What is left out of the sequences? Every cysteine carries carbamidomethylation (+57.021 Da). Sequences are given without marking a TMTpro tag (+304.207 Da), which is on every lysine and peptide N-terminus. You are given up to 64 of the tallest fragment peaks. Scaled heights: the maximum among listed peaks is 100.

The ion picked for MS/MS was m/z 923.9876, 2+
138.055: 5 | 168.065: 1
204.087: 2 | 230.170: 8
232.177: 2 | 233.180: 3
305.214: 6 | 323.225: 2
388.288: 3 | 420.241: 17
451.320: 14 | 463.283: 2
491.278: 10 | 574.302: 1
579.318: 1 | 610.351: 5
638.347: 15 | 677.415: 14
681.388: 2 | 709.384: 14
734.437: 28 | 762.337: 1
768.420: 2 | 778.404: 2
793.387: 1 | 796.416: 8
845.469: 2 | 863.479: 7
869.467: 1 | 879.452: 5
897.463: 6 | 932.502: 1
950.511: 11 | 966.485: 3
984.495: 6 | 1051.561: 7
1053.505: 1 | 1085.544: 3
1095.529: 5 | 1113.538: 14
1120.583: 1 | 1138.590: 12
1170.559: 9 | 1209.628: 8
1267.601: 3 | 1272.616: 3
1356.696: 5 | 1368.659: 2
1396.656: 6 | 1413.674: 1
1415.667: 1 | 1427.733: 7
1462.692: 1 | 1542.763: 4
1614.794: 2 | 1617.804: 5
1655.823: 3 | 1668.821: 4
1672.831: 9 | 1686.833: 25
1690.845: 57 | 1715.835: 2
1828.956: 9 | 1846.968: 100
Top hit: DAFASTSEGPEK
Certainty: 99%
Lower-ranked matches: n/a
Mods: only the fixed ones
Monoisotopic mass: 1845.9606 Da
Bonds covered: 11 of 11
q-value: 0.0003
Protein: Family with sequence similarity 169, member A (Fam169a, A0A8I6G2A6)
Location: 311-322
Species: Rattus norvegicus
Order not fixed by the main ion series: none
Explained peaks: 451.32 y1; 677.42 y3; 734.44 y4; 863.48 y5; 950.51 y6; 1051.56 y7; 1138.59 y8; 1209.63 y9; 1356.70 y10; 1427.73 y11; 420.24 b1; 491.28 b2; 638.35 b3; 709.38 b4; 796.42 b5; 897.46 b6; 984.50 b7; 1113.54 b8; 1170.56 b9; 1267.60 b10; 1396.66 b11; 845.47 y5-H2O; 932.50 y6-H2O; 1120.58 y8-H2O; 778.40 b5-H2O; 879.45 b6-H2O; 966.49 b7-H2O; 1095.53 b8-H2O; 463.28 a2; 610.35 a3; 681.39 a4; 768.42 a5; 869.47 a6; 1085.54 a8; 1368.66 a11; 1846.97 parent; 305.21 whole tag

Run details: The biological material was derived from Rattus norvegicus. Conditions of this sample: material: hippocampus; time: young adult (8 weeks old at start); tmt mix: ethanol gavage and water gavage rats; fraction: 18. Peptides were generated by digestion with trypsin. MS used: Q Exactive HF.